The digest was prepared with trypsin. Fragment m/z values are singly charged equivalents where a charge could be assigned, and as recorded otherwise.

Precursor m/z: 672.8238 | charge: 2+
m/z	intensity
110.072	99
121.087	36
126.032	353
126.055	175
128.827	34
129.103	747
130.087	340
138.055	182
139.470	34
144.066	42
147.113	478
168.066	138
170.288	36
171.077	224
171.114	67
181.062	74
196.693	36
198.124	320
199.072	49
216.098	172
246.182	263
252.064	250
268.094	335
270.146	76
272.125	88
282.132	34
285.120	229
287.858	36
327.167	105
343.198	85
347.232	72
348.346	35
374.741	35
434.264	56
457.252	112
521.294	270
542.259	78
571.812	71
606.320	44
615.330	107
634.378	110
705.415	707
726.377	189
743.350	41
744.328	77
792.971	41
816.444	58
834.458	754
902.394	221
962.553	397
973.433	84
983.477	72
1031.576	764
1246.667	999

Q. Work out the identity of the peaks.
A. 147.113 (y1 +K), 246.182 (y2 +V), 347.232 (y3 +T), 434.264 (y4 +S), 521.294 (y5 +S), 634.378 (y6 +L), 705.415 (y7 +A), 834.458 (y8 +E), 962.553 (y9 +K), 216.098 (b2 +SQ), 129.103 (y1-H2O), 130.087 (y1-NH3), 816.444 (y8-H2O), 1031.576 (y10-H3PO4), 199.072 (b2-NH3), 285.120 (b3-H3PO4), 542.259 (b5-H3PO4), 726.377 (b7-H3PO4)

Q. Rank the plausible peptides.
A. SQS(ph)KEALSSTVK (confidence 99%)

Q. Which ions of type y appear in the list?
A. y1, y2, y3, y4, y5, y6, y7, y8 and y9.

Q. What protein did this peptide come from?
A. Uncharacterized protein (A0A913Y7Q5), residues 100 to 111.